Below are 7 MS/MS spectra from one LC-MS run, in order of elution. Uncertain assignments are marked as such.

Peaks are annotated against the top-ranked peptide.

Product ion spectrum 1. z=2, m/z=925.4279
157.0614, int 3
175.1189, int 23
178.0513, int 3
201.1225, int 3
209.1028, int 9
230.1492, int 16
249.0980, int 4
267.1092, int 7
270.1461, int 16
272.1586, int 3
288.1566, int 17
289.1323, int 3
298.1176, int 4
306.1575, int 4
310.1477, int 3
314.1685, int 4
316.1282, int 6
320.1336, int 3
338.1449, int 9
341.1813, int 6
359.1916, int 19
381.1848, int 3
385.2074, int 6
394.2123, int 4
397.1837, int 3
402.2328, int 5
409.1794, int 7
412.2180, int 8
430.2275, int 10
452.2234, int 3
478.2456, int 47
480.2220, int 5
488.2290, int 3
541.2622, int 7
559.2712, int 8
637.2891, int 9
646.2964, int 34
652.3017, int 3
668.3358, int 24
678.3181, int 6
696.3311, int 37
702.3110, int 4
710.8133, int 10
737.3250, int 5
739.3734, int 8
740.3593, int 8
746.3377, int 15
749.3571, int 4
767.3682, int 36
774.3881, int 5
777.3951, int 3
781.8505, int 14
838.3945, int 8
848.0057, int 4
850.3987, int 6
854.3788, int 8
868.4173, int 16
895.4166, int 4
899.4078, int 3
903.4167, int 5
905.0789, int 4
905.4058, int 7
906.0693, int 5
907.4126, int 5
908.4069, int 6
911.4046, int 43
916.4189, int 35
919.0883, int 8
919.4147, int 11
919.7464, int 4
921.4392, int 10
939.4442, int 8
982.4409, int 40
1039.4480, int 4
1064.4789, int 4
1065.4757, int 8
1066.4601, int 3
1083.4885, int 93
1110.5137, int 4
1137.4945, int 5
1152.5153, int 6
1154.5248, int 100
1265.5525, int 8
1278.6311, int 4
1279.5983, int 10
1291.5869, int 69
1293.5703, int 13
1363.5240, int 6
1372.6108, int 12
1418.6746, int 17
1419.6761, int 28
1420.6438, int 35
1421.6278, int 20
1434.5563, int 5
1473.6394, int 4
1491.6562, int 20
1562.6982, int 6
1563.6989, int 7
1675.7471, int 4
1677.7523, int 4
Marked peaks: -
Plausible peptides: not identified

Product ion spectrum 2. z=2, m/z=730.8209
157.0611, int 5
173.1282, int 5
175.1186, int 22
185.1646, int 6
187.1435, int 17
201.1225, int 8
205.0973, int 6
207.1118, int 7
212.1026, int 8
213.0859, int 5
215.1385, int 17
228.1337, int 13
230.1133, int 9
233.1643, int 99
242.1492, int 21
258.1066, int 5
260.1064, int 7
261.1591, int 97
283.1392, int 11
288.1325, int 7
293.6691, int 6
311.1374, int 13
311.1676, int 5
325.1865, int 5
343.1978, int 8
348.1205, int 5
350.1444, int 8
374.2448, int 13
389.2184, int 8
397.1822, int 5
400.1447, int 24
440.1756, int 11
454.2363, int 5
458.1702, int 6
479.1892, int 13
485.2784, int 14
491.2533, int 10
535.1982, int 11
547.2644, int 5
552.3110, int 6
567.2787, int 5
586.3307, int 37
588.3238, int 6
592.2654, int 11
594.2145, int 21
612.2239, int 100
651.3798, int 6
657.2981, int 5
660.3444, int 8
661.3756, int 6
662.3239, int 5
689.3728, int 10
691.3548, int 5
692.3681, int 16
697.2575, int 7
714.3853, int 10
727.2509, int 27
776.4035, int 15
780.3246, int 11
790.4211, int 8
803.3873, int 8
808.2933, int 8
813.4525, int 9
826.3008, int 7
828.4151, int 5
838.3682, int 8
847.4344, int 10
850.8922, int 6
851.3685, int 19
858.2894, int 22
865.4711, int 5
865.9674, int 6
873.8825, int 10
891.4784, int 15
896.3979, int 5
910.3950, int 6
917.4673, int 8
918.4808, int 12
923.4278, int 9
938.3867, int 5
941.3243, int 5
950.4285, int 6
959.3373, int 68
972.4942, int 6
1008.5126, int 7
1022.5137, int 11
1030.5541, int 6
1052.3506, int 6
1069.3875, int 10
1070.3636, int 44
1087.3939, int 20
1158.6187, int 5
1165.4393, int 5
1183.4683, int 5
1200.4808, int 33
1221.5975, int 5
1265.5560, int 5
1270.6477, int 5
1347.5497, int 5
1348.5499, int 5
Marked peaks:
mz,ion
400.1447,y3
612.2239,y5
727.2509,y6
858.2894,y7
959.3373,y8
1087.3939,y9
1200.4808,y10
1347.5497,y11
261.1591,b2
374.2448,b3
594.2145,y5-H2O
941.3243,y8-H2O
1069.3875,y9-H2O
1070.3636,y9-NH3
535.1982,y9-H2O++
485.2784,b4-NH3
233.1643,a2
212.1026,internal QT-H2O
213.0859,internal DP
230.1133,internal QT
242.1492,internal IQ
325.1865,internal IQT-H2O
343.1978,internal IQT
348.1205,internal TMD
350.1444,internal PDH
389.2184,internal FIQ
479.1892,internal PDHE
1348.5499,y11 isotope
Plausible peptides:
1. LFIQTMDPDHED (confidence 99%)
Theoretical neutral mass: 1459.6289 Da
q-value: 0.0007

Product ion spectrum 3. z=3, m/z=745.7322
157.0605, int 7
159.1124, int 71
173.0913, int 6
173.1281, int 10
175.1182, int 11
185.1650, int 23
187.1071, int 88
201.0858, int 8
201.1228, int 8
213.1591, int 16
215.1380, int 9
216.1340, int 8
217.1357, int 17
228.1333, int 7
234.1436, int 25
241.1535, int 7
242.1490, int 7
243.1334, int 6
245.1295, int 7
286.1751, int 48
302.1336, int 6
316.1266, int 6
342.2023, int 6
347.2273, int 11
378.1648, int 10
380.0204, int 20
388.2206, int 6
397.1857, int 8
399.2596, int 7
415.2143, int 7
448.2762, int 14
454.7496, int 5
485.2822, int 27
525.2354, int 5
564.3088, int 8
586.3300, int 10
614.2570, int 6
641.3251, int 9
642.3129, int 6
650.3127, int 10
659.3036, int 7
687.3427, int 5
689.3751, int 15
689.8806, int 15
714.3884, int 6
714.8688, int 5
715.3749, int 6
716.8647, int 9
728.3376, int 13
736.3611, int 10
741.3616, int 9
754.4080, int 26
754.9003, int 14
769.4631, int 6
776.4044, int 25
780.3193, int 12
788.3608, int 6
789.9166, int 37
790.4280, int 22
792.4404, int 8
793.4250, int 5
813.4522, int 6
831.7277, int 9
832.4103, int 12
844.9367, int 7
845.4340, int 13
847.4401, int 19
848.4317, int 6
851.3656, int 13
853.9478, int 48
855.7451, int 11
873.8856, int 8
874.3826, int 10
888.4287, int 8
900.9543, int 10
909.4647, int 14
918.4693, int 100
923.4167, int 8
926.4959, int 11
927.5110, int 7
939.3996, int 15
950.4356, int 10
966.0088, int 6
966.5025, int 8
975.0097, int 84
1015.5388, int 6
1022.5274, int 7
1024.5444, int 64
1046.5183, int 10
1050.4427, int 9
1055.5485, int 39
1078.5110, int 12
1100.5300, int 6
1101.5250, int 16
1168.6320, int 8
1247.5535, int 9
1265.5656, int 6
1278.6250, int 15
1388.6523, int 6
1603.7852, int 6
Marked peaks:
mz,ion
234.1436,y2
347.2273,y3
448.2762,y4
792.4404,y8
1022.5274,y10
689.8806,y13++
789.9166,y15++
853.9478,y16++
918.4693,y17++
975.0097,y18++
1024.5444,y19++
187.1071,b2
286.1751,b3
399.2596,b4
216.1340,y2-H2O
844.9367,y16-H2O++
845.4340,y16-NH3++
909.4647,y17-H2O++
966.0088,y18-H2O++
966.5025,y18-NH3++
1015.5388,y19-H2O++
159.1124,a2
173.0913,internal AE-CO
173.1281,internal SL-CO
185.1650,internal VL-CO
201.0858,internal AE
201.1228,internal SL
213.1591,internal VL
215.1380,internal IT
243.1334,internal LE
342.2023,internal VLE
Plausible peptides:
1. SVVLEQAESLRTEGSSITLSK isolated at M+1 (confidence 99%)
Theoretical neutral mass: 2233.1802 Da
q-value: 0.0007

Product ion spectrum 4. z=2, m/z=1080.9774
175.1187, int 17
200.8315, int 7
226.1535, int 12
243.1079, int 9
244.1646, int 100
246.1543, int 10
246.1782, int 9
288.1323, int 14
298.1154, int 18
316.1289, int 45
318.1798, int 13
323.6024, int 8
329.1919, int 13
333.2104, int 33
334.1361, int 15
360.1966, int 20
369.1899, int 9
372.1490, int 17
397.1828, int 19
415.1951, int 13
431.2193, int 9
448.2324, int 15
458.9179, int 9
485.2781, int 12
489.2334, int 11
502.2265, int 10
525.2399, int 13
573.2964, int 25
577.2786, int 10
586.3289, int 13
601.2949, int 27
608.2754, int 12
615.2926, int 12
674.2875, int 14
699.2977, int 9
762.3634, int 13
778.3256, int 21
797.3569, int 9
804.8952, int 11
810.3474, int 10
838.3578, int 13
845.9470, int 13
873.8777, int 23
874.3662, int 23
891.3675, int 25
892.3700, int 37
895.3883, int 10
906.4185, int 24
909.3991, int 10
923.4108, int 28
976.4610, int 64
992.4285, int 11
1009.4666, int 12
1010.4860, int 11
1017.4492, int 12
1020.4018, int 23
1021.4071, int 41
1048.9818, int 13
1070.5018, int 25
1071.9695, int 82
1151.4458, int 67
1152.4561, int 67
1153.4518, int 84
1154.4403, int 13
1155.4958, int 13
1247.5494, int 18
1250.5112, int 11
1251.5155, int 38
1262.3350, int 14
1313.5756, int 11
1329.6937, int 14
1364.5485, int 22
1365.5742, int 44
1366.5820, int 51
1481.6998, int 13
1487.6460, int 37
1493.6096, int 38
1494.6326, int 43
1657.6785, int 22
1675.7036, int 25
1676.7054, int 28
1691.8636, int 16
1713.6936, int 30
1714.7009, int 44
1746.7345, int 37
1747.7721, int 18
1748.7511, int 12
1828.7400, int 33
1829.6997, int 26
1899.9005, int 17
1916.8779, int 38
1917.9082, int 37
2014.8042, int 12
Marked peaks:
mz,ion
175.1187,y1
246.1543,y2
360.1966,y3
489.2334,y4
891.3675,y7
1020.4018,y8
1151.4458,y9
1250.5112,y10
1493.6096,y12
1713.6936,y14
318.1798,b3
1366.5820,b12-NH3
892.3700,b15-NH3++
1071.9695,parent-NH3++
1021.4071,y8 isotope
1152.4561,y9 isotope
1153.4518,y9 2nd isotope
1251.5155,y10 isotope
1714.7009,y14 isotope
Plausible peptides:
1. LGFEGYKN[+0.9840]VMENC[+57.0215]QENAR isolated at M+1 (confidence 70%)
2. LGFEGYKNVMENC[+57.0215]QENAR isolated at M+2 (confidence 20%)
Either deamidation, or the instrument picked a heavier isotope.

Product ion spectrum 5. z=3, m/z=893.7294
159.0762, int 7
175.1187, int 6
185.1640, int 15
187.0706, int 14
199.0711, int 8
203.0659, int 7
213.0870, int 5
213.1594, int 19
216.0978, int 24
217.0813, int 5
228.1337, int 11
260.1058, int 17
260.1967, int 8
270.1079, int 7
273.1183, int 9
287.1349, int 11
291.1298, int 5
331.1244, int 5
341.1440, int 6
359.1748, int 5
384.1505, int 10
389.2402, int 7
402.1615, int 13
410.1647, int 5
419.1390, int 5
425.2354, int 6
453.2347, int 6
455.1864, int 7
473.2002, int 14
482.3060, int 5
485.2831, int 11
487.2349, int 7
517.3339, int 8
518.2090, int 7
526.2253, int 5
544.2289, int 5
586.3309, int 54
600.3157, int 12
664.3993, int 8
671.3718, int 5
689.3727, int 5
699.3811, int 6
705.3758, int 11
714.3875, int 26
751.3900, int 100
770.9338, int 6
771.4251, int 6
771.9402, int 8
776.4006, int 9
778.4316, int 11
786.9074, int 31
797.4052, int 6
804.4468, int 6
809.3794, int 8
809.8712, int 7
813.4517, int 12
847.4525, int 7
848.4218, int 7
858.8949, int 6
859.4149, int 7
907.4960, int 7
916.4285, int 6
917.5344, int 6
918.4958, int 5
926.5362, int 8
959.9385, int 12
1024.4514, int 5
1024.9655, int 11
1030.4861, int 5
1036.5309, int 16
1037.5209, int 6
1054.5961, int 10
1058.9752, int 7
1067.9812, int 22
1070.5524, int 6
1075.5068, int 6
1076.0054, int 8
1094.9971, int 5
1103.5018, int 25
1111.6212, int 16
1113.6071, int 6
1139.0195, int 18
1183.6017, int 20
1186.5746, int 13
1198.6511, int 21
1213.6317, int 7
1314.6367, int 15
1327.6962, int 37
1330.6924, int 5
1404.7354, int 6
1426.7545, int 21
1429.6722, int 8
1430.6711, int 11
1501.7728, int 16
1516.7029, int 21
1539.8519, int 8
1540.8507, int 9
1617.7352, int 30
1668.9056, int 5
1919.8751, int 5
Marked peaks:
mz,ion
260.1967,y2
389.2402,y3
517.3339,y4
664.3993,y5
778.4316,y6
907.4960,y7
1036.5309,y8
1183.6017,y9
1314.6367,y10
1429.6722,y11
1516.7029,y12
1617.7352,y13
809.3794,y13++
858.8949,y14++
916.4285,y15++
959.9385,y16++
1024.4514,y17++
1067.9812,y18++
1103.5018,y19++
1139.0195,y20++
187.0706,b2
402.1615,b4
473.2002,b5
544.2289,b6
1058.9752,y18-H2O++
1094.9971,y19-NH3++
384.1505,b4-H2O
455.1864,b5-H2O
526.2253,b6-H2O
159.0762,a2
287.1349,internal SQA
331.1244,internal DSQ
419.1390,internal SESD
1430.6711,y11 isotope
Plausible peptides:
1. ADSQAASESDVTSDMFEENFKELK isolated at M+1 (confidence 99%)
Theoretical neutral mass: 2677.1701 Da
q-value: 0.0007

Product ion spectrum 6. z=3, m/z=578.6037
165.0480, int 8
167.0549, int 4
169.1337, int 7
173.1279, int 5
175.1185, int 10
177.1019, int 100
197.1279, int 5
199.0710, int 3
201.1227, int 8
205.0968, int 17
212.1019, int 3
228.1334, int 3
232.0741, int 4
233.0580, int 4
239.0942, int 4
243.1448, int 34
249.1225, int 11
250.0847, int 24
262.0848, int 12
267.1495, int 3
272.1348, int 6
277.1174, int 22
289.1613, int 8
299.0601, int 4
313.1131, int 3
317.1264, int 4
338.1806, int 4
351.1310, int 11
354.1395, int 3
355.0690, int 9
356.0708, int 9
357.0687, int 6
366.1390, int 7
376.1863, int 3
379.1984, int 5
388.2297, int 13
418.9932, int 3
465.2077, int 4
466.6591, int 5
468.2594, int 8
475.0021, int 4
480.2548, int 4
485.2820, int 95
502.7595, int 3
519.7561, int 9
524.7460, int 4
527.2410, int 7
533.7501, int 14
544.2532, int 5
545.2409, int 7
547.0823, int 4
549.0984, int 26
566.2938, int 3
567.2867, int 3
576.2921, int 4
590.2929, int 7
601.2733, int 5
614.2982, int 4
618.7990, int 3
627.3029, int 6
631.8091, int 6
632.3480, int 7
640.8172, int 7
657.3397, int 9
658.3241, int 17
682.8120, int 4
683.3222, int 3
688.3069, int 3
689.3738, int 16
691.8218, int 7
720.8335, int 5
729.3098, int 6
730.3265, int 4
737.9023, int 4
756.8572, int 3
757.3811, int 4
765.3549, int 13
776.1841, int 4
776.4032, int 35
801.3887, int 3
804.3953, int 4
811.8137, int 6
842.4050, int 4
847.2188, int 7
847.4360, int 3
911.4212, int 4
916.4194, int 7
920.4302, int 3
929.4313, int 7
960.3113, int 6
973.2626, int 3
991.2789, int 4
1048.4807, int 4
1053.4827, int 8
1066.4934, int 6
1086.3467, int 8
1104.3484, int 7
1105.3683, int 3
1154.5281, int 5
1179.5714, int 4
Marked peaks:
mz,ion
250.0847,y2
351.1310,y3
601.2733,y5
688.3069,y6
801.3887,y7
916.4194,y8
1053.4827,y9
527.2410,y9++
1154.5281,y10
627.3029,y11++
691.8218,y12++
765.3549,y13++
205.0968,b2
232.0741,y2-H2O
682.8120,y12-H2O++
683.3222,b12-H2O++
177.1019,a2
338.1806,internal VTH
354.1395,internal THD
376.1863,internal FEV
Plausible peptides:
1. GFFEVTHDISHLTC[+57.0215]A (confidence 99%)
Theoretical neutral mass: 1732.7879 Da
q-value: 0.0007

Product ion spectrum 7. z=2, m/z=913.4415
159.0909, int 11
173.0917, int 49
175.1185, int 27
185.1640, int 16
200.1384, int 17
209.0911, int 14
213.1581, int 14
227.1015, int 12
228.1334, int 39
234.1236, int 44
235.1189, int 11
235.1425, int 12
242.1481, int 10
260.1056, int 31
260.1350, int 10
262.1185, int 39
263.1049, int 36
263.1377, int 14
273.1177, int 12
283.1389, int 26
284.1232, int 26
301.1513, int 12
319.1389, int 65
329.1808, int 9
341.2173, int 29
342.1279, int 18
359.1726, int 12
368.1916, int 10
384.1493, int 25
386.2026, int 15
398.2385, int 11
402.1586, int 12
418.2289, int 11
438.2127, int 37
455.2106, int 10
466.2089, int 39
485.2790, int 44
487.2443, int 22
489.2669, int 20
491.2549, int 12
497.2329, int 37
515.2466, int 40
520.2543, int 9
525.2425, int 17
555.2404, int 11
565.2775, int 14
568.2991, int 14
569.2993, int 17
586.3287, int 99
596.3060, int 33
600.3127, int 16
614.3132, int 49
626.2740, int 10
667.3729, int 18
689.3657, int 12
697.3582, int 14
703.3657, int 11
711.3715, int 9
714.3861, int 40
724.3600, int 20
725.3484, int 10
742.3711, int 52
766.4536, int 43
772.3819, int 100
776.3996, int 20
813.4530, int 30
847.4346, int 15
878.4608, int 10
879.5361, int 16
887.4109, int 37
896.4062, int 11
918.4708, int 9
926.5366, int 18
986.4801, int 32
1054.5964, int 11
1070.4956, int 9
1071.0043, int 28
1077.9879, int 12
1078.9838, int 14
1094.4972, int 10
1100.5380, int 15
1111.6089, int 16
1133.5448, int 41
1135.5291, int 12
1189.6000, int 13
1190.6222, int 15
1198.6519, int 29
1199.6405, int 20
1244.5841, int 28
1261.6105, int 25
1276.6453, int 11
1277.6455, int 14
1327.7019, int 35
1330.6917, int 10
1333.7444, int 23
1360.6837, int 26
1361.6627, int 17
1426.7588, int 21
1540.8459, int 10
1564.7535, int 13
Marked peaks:
mz,ion
418.2289,y4
489.2669,y5
772.3819,y8
887.4109,y9
986.4801,y10
1133.5448,y11
1261.6105,y12
1360.6837,y13
1564.7535,y15
262.1185,b2
319.1389,b3
466.2089,b4
565.2775,b5
200.1384,y2-H2O
329.1808,y3-H2O
1244.5841,y12-NH3
234.1236,a2
438.2127,a4
284.1232,internal DPA
555.2404,internal PADAAE
Plausible peptides:
1. [+57.0215]-GFGFVQFVDPADAAEAK (confidence 75%)
2. something unlisted (confidence 25%)

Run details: Sample from Nicotiana benthamiana. The sample: material: leaf; treatment: AZD-8055 (TOR inhibitor); dose: 10 µM. Digestion was done with trypsin. Acquisition details: instrument Q Exactive, fragmentation HCD.